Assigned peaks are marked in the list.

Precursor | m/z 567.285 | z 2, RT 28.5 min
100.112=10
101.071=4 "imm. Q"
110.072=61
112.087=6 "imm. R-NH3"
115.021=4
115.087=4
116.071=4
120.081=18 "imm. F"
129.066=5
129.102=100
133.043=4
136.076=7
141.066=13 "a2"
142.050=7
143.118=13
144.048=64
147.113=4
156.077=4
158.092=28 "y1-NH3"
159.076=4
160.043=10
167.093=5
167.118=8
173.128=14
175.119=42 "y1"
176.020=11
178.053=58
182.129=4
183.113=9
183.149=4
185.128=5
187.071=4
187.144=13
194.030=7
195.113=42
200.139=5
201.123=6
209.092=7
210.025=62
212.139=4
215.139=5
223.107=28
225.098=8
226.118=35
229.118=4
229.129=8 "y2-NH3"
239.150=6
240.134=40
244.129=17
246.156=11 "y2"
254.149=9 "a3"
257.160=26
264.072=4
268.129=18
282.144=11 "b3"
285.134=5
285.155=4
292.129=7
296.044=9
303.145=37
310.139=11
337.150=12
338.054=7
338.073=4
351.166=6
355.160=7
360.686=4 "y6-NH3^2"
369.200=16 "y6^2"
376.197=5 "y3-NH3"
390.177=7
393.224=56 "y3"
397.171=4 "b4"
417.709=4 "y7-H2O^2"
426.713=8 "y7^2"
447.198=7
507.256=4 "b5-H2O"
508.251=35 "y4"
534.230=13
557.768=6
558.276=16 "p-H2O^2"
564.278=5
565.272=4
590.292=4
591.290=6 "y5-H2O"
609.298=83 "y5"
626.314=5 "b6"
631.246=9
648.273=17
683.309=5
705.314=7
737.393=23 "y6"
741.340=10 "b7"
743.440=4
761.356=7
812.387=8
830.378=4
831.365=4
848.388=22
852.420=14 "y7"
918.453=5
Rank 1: [-17.0265]-QGLDKTDFAR (confidence 99%)
Modified residues: cyclisation to pyroglutamate on the N-terminus | Elemental formula: C49H76N14O17 | Monoisotopic mass: 1132.5513 Da | Matched intensity: 30% | Measured neutral mass: 1132.555 Da | Order taken from the database: Q1-L3

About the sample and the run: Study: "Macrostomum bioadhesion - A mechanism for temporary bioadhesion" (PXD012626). The biological source of the sample is Macrostomum lignano. Sample details: strain: DV1; material: adhesive footprints. Proteins were digested with trypsin. The peptide ions were fragmented by HCD; the mass spectrometer was Q Exactive.